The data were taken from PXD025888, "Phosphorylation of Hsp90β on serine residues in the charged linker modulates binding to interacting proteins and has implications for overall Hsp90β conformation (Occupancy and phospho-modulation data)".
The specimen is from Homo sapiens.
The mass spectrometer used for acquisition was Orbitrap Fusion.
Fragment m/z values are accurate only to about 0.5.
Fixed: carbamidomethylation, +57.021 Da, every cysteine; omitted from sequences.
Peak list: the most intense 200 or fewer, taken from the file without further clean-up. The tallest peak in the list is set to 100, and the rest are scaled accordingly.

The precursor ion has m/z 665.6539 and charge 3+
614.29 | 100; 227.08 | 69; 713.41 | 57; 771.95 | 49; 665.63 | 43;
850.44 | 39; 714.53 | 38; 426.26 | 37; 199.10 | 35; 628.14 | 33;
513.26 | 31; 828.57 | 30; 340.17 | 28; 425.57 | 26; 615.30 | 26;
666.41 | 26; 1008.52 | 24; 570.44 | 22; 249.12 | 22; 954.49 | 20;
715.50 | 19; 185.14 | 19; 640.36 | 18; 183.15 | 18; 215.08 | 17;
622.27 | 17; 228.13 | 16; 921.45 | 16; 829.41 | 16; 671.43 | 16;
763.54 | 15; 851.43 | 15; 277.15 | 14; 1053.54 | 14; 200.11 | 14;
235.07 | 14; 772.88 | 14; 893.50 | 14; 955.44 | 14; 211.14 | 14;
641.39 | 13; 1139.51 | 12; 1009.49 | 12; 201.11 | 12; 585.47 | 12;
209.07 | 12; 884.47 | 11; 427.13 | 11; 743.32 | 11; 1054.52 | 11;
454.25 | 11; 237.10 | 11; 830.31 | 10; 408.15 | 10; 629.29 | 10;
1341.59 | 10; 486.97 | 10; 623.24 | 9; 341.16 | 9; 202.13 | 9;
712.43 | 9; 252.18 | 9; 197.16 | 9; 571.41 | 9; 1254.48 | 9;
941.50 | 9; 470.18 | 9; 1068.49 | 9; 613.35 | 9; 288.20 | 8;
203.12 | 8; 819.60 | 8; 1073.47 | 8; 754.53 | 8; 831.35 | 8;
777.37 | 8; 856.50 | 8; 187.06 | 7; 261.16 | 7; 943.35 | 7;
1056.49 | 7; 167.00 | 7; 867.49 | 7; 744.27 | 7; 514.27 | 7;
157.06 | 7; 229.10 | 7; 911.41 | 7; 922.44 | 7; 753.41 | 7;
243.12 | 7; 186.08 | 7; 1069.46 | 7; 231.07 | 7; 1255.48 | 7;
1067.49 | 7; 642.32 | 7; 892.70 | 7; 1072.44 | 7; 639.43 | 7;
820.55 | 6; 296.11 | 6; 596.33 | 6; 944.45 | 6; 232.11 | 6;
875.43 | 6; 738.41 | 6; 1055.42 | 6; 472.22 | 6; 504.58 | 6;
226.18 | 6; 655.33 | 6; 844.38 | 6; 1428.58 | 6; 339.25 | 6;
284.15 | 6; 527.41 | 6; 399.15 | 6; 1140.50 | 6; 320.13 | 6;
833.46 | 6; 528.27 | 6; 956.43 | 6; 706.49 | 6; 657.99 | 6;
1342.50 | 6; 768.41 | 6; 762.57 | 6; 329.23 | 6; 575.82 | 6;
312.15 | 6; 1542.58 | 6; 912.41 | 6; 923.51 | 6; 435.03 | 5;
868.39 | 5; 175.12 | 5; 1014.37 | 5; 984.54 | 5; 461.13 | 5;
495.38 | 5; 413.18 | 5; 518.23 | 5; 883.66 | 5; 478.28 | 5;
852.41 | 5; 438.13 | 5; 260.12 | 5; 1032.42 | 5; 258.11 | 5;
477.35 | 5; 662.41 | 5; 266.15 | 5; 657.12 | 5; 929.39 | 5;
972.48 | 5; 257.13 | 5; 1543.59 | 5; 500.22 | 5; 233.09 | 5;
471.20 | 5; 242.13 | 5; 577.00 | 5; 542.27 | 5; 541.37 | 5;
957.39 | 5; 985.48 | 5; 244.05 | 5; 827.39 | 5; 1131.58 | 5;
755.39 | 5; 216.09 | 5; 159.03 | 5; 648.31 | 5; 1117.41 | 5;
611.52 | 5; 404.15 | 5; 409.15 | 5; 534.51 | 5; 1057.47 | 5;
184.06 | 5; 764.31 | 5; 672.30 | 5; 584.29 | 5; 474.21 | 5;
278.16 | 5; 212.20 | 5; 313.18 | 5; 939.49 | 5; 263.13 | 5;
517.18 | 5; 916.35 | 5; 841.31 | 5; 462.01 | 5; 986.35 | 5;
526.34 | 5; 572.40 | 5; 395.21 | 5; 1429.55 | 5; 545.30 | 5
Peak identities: 185.14 y1+ +R[Label:13C(6)15N(4)] | 242.13 y2+ +G | 329.23 y3+ +S | 426.26 y4+ +P | 513.26 y5+ +S | 614.29 y6+ +T | 713.41 y7+ +V | 850.44 y8+ +H | 921.45 y9+ +A | 1008.52 y10+ +S | 1139.51 y11+ +M | 570.44 y11++ | 1254.48 y12+ +D | 1341.59 y13+ +S | 671.43 y13++ | 1428.58 y14+ +S | 771.95 y15++ +N | 828.57 y16++ +I | 941.50 y18++ +PE | 211.14 b2+ +IP | 340.17 b3+ +E | 227.08 b4++ +I | 856.50 b8+ | 596.33 y6-H2O+ | 183.15 a2+ | 628.14 y12++ or y18+++ | 427.13 y4+ iso1 | 514.27 y5+ iso1 | 615.30 y6+ iso1 | 851.43 y8+ iso1 | 922.44 y9+ iso1 | 1009.49 y10+ iso1 | 1140.50 y11+ iso1 | 1255.48 y12+ iso1 | 1342.50 y13+ iso1 | 1429.55 y14+ iso1
Interpretation: IPEINSSDMSAHVTSPSGR[Label:13C(6)15N(4)]
Probability: 99%
Calculated monoisotopic mass: 1993.9403 Da
Mass error: -0.2 ppm
Matched intensity: 36%
Source protein: Filamin-B (FLNB, O75369)